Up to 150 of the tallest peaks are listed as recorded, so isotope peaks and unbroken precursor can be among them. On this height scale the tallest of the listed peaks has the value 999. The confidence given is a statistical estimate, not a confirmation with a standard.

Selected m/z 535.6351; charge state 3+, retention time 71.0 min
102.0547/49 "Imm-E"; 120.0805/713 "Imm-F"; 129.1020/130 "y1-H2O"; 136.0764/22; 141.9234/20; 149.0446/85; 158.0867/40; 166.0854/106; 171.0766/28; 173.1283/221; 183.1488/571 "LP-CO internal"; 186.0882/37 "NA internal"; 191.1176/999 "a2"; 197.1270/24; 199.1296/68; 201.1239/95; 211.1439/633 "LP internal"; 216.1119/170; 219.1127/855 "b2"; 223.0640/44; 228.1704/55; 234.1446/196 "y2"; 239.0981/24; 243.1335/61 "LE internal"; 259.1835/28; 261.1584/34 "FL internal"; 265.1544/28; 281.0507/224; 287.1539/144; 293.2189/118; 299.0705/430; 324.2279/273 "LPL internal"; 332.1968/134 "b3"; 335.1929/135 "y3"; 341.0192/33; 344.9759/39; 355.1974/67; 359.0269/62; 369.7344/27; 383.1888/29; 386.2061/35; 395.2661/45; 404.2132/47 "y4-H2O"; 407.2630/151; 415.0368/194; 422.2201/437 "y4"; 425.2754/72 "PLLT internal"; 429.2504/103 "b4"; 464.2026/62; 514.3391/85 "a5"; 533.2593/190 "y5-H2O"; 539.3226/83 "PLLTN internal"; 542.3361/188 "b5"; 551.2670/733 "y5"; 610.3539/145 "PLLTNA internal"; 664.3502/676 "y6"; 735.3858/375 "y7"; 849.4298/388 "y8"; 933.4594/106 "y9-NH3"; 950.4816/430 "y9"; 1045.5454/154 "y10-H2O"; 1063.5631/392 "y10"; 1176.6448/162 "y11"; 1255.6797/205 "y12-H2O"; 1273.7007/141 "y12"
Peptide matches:
- AFLPLLTNALESTSK: high, 99%
Modifications: none | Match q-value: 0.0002 | Neutral mass: 1603.883 Da | Order not shown by the fragments: A1-F2, S14-K15

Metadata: Enzymatic digestion was performed using trypsin.